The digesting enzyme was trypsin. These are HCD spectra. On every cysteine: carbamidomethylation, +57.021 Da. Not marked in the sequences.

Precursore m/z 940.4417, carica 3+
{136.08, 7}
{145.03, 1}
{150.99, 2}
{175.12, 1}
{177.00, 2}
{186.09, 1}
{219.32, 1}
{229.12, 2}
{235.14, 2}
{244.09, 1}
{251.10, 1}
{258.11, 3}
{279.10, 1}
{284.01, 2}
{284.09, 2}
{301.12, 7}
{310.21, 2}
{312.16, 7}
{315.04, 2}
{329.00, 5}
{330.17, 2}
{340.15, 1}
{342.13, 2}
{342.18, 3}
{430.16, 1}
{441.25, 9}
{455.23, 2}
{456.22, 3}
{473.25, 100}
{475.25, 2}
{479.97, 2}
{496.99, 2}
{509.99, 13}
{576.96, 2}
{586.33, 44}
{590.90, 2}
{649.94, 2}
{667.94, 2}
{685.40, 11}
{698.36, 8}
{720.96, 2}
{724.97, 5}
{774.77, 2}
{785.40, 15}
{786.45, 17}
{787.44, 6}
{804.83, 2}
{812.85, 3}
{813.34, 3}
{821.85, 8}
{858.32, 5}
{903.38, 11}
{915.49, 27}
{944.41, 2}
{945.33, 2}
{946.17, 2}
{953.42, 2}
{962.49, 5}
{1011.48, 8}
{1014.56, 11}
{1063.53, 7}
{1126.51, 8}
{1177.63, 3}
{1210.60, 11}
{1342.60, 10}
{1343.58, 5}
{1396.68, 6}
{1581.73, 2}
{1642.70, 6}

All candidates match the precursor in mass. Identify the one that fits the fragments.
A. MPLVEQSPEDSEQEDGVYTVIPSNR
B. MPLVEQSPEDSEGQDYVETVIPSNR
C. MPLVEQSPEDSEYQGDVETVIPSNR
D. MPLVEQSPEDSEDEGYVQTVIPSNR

The answer is B, MPLVEQSPEDSEGQDYVETVIPSNR. Ion types: b and y; matched: 12 for A, 16 for B, 14 for C and 12 for D.

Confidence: 99%
Ion assignments:
y4+	473.25
y5+	586.33
y8+	915.49
y7+	786.45
b7+	785.40
y9+	1014.56
y6+	685.40
b12+	1342.60
b4+	441.25
b6+	698.36
b10+	1126.51
b9+	1011.48
imm. Y	136.08
internal VET-H2O	312.16
internal GQD	301.12
b15+	1642.70
y4-NH3+	456.22
b3+	342.18
y10+	1177.63
internal EQ	258.11
internal VE	229.12
internal PED	342.13
internal PLV	310.21
y4-H2O+	455.23
internal VET	330.17
internal DY-CO	251.10
y1+	175.12
internal GQ	186.09
internal QD	244.09
internal DY	279.10